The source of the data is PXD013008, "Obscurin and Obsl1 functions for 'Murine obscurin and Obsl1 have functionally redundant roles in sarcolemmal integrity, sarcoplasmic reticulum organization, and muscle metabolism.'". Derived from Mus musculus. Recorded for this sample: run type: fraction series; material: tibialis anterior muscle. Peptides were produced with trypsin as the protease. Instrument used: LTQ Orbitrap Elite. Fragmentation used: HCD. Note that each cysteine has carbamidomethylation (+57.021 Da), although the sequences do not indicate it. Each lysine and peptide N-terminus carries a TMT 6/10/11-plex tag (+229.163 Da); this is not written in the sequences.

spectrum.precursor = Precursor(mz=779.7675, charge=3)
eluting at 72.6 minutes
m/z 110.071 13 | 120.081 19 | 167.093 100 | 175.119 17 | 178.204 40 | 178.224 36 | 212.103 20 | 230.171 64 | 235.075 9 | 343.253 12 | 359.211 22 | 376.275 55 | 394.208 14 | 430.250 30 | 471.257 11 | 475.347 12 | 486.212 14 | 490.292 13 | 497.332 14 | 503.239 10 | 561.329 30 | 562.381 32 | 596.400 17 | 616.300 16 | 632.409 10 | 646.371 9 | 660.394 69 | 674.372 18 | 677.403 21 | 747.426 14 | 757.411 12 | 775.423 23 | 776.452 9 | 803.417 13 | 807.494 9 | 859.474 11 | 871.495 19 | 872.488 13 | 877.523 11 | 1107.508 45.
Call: LM(+15.99)AVPNLSM(+15.99)LETVDSVK
Match confidence: 0.99
Alternatives: none found
Modified residues: oxidation on M2 and oxidation on M9
Chemical formula: C96[13C]8H179N21[15N]2O32S2
Explained intensity: 44%
Bonds covered: 10 of 16
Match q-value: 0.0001
Source protein: Pyridoxal phosphate homeostasis protein (Plpbp, Q9Z2Y8)
Taxon: Mus musculus
Observed mass: 2336.281 Da
Order taken from the database: P5-N6, L7-E11, T12-V13
Labelled peaks: 230.171 cleaved tag, 343.253 b1, 376.275 y1, 430.250 y6-18(2+), 475.347 y2, 490.292 b2, 497.332 b3-64, 561.329 b3, 562.381 y3, 596.400 b4-64, 660.394 b4, 677.403 y4, 807.494 b6-64, 871.495 b6, 877.523 y6